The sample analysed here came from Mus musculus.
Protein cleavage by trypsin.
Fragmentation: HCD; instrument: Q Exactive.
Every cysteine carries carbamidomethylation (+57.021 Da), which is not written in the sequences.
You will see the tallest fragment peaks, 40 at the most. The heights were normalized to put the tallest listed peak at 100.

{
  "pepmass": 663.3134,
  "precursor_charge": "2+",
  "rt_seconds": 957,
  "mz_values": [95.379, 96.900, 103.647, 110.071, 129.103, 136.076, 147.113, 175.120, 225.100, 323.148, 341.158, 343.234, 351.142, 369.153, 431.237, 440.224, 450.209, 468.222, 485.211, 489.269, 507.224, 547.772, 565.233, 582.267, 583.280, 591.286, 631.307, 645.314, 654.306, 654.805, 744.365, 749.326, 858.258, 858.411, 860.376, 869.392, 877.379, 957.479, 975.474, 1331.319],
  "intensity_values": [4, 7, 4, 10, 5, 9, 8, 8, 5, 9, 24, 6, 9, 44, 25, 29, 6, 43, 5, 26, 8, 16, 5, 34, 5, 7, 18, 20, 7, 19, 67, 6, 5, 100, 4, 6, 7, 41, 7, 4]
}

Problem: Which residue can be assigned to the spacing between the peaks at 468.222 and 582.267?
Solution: Subtraction gives 114.045, which matches the residue mass of asparagine (N) (114.043).

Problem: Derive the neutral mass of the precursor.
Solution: 1324.612 Da, from (m/z − 1.00728) × 2.

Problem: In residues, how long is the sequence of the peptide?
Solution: Its length is 13 residues.

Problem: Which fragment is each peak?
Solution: y8 at 858.411; y7 at 744.365; b4 at 369.153; b5 at 468.222; y9 at 957.479; b6 at 582.267; a5 at 440.224; y4 at 431.237; a4 at 341.158; p-NH3++ at 654.805; y10++ at 547.772; H immonium at 110.071; b4-H2O at 351.142; y1 at 175.120; b9-H2O at 877.379; y11++ at 591.286; p-H2O++ at 654.306; b5-H2O at 450.209; int. SH at 225.100; b6-NH3 at 565.233

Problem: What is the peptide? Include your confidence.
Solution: {"GSSHVNPTDANAR": "confident, 99%"}

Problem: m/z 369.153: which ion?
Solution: Identity of m/z 369.153: b4 - the first 4 residues (GSSH), charge 1+.

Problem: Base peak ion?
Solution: At m/z 858.411: y8, corresponding to the last 8 residues (NPTDANAR), charge 1+.

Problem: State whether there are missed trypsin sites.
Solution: None were missed.